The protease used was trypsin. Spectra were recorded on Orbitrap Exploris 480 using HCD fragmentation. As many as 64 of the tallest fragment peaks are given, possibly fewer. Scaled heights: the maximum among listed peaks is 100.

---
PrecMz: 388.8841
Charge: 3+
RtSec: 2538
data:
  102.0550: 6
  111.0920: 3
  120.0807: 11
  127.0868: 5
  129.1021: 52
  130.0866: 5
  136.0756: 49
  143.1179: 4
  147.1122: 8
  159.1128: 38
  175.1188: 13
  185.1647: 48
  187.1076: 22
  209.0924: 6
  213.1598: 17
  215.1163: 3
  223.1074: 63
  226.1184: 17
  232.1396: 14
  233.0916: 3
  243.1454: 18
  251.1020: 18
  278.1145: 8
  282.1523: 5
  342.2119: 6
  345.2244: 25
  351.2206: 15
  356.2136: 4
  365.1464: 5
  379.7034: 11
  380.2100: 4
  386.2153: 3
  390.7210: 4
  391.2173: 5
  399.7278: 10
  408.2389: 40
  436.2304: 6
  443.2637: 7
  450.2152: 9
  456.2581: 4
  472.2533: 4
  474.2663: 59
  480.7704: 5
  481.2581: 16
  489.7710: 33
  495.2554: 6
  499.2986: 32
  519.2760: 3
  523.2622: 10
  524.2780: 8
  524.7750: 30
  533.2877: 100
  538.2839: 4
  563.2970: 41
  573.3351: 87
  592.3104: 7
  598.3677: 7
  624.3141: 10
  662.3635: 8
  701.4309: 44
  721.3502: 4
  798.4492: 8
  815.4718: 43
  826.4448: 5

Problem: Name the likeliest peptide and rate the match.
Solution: VSYNKVELGR
P(correct): 0.99
Not ruled out: none in contention

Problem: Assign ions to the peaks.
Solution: immonium E = 102.0550; immonium Y = 136.0756; a2+ = 159.1128; y1+ = 175.1188; b2+ = 187.1076; y2-NH3+ = 215.1163; int SY-CO = 223.1074; y2+ = 232.1396; int SY-H2O = 233.0916; int NK = 243.1454; int SY = 251.1020; int YN = 278.1145; y6-H2O++ = 342.2119; y3+ = 345.2244; y6++ = 351.2206; int SYN = 365.1464; y7-NH3++ = 399.7278; y7++ = 408.2389; y4-H2O+ = 456.2581; y4+ = 474.2663; y8-H2O++ = 480.7704; y8-NH3++ = 481.2581; y8++ = 489.7710; y9-H2O++ = 524.2780; y9-NH3++ = 524.7750; y9++ = 533.2877; y5+ = 573.3351; b5+ = 592.3104; y6+ = 701.4309; y7-NH3+ = 798.4492; y7+ = 815.4718

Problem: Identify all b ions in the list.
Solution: b2 and b5.

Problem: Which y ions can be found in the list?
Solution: y1, y2, y3, y4, y5, y6, y7, y8 and y9.